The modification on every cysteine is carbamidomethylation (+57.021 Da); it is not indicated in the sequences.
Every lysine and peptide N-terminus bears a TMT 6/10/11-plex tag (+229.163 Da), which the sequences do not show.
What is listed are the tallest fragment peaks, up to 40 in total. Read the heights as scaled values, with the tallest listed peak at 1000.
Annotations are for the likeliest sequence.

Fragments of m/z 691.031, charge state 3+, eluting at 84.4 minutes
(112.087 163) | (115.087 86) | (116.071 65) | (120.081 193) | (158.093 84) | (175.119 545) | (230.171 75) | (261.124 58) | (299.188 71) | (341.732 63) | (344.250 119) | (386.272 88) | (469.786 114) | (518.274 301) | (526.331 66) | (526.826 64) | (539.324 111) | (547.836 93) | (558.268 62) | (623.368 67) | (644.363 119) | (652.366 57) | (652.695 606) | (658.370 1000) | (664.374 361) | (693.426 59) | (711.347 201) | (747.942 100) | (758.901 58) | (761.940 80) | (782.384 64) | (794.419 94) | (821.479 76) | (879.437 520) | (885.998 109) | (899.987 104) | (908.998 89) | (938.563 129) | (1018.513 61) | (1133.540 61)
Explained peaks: 175.119: y1; 711.347: y5; 782.384: y6; 879.437: y7; 518.274: y8^2; 386.272: b1; 158.093: y1-NH3; 1133.540: y9-NH3; 758.901: y13-H3PO4^2; 794.419: y14-H3PO4^2; 526.331: b3-H3PO4; 299.188: b4-H3PO4^2; 938.563: b7-H3PO4; 469.786: b7-H3PO4^2; 547.836: b8-H3PO4^2; 761.940: b12-H3PO4^2; 899.987: b14-H3PO4^2; 658.370: prec-H3PO4^3; 261.124: int. PY; 112.087: R-NH3 immonium; 120.081: F immonium; 230.171: cleaved tag
Plausible peptides: {"RAS[+79.9663]ALIDRPAPYFER": "confident, 99%"}
PTMs: phosphorylation on S3
Formula: C87[13C]4H145N25[15N]O27P
Neutral mass: 2070.071 Da
Order not fixed by the main ion series: A2-D7, P11-E14

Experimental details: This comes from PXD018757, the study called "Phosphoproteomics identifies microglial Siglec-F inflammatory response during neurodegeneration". The biological source of the sample is Mus musculus. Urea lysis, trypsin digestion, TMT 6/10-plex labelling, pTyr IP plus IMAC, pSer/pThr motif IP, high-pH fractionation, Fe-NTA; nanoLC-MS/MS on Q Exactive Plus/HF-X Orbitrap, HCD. Conditions of this sample: method: TMT labelled, phosphopeptide enrichment, LC-MS/MS. Protein cleavage by trypsin. Ions fragmented via HCD.